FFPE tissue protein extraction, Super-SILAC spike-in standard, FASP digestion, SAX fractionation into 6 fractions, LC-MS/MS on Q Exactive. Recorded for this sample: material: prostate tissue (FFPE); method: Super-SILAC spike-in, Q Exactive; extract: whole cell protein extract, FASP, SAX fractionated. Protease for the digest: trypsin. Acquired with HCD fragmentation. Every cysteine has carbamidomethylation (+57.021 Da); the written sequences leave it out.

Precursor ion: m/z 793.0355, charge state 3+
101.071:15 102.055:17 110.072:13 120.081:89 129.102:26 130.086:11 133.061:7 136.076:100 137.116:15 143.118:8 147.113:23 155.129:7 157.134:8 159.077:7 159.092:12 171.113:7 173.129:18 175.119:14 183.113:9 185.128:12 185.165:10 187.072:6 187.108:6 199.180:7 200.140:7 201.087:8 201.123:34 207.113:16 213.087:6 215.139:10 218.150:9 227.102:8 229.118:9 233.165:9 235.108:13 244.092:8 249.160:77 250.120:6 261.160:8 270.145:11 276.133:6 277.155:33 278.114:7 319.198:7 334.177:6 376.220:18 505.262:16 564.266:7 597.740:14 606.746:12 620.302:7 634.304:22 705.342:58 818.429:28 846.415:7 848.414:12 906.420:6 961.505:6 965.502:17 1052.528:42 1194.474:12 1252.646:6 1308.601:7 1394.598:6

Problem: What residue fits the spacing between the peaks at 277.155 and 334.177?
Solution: For a gap of 57.022, the match is glycine (G), with residue mass 57.021.

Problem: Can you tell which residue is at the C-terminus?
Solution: K, that is, lysine.

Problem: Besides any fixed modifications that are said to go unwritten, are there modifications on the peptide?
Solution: Yes, specifically oxidation on M9.

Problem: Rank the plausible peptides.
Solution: YIGTEGGGM(+15.99)DQSISFLAEEGTAK [99%]

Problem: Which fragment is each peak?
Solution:
147.113  y1
218.150  y2
319.198  y3
376.220  y4
505.262  y5
634.304  y6
705.342  y7
818.429  y8
965.502  y9
1052.528  y10
1252.646  y12
277.155  b2
334.177  b3
564.266  b5
129.102  y1-H2O
130.086  y1-NH3
200.140  y2-H2O
201.123  y2-NH3
1194.474  b12-H2O
1394.598  b14-H2O
249.160  a2
143.118  int IG-CO
157.134  int LA-CO
159.077  int GT
171.113  int IG
185.128  int LA
187.072  int EG
201.087  int AE
207.113  int SF-CO
233.165  int FL-CO
235.108  int SF
244.092  int DQ
261.160  int FL
101.071  immonium Q
102.055  immonium E
120.081  immonium F
136.076  immonium Y

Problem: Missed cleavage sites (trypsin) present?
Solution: No, none.

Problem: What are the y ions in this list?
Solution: y1, y2, y3, y4, y5, y6, y7, y8, y9, y10 and y12.

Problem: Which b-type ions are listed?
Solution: b2, b3 and b5.

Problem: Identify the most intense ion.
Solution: Ion immonium Y is the peak at m/z 136.076: the immonium ion of tyrosine.